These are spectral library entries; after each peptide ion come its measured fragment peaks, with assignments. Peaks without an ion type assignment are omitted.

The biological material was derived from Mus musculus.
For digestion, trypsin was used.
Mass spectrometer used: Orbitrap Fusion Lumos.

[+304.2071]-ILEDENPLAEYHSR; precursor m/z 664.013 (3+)
102.056	37	immonium E
110.072	52	immonium H
136.077	15	immonium Y
175.120	32	y1
183.150	30	internal PL-CO
211.146	9	internal PL
217.083	7	internal ED-CO
227.067	11	internal ED-H2O
245.078	16	internal ED
262.151	16	y2
301.130	9	internal YH
305.216	27	intact tag
337.161	10	y5-H2O 2+
358.161	7	internal LED
382.184	10	y3-NH3
390.305	19	a1
399.209	11	y3
418.300	71	b1
531.383	60	b2
562.274	32	y4
660.426	31	b3
691.319	26	y5
762.359	100	y6
775.458	67	b4
875.446	32	y7
904.499	27	b5
972.492	40	y8
1018.551	30	b6
Confidence: firm, 99%

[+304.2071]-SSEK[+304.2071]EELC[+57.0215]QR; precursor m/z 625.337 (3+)
102.055	25	immonium E
112.088	31	immonium R-NH3
175.120	100	y1
303.178	23	y2
305.215	47	intact tag
392.249	39	b1
446.183	22	y3-NH3
463.210	20	y3
520.816	28	b4 2+
576.291	90	y4
585.340	30	b5 2+
608.321	34	b3
649.861	67	b6 2+
705.334	85	y5
Confidence: firm, 99%

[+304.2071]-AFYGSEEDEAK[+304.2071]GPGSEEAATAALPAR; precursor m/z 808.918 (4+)
102.055	60	immonium E
120.082	15	immonium F
136.076	61	immonium Y
155.082	27	internal GP
173.092	20	internal AT
175.120	46	y1
199.072	22	internal SE-H2O
217.083	25	internal SE
241.083	13	internal EE-H2O
245.078	21	internal ED
259.094	14	internal EE
305.216	81	intact tag
326.185	48	y3-NH3
343.210	71	y3
376.253	56	b1
456.294	40	y4
490.335	11	internal K[+304.2071]G
495.328	12	a2
504.350	16	internal AK[+304.2071]
523.321	98	b2
527.333	77	y5
598.370	67	y6
658.385	17	a3
686.387	66	b3
699.420	100	y7
743.409	77	b4
748.418	15	internal DEAK[+304.2071]
752.444	12	y8-H2O
770.455	71	y8
812.430	32	b5-H2O
830.443	49	b5
841.494	49	y9
909.467	14	b11-H2O 2+
915.510	14	y16 2+
918.474	78	b11 2+
946.985	44	b12 2+
959.480	43	b6
970.532	40	y10
1088.531	23	b7
1099.579	17	y11
1203.560	31	b8
1340.681	17	y14
1397.714	23	y15
Confidence: firm, 99%